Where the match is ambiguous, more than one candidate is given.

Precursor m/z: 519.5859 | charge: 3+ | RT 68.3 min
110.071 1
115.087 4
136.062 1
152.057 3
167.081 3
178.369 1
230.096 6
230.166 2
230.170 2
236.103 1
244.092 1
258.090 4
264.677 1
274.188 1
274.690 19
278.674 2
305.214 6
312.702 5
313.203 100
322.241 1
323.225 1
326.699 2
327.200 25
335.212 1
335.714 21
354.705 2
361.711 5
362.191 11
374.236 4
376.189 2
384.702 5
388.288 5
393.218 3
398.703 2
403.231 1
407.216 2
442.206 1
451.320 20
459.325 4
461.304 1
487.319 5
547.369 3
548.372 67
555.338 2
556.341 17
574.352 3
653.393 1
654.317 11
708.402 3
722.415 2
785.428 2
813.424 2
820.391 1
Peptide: (tmtpro)-S(ph)IS(ph)PC(cam)PK(tmtpro)
Conf.: 99%
Theoretical neutral mass: 1555.7368 Da
Matched intensity: 33%
Backbone bonds with an ion: 4 of 6
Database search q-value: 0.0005
Measured neutral mass: 1555.736 Da
Residues whose order the peaks leave open: S1-S3
Peak assignments:
451.32	y1
548.37	y2
274.69	y2^2+
708.40	y3
354.71	y3^2+
403.23	y4^2+
487.32	b2-H3PO4
654.32	b3-H3PO4
305.21	whole tag

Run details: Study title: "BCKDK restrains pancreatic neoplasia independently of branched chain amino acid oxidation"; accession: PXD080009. Sample species: Mus musculus. The sample: material: pancreas tissue; extract: phosphopeptide enrichment (Fe-NTA). The protein sample was treated with trypsin for digestion. Recorded with HCD fragmentation (instrument: Orbitrap Fusion Lumos).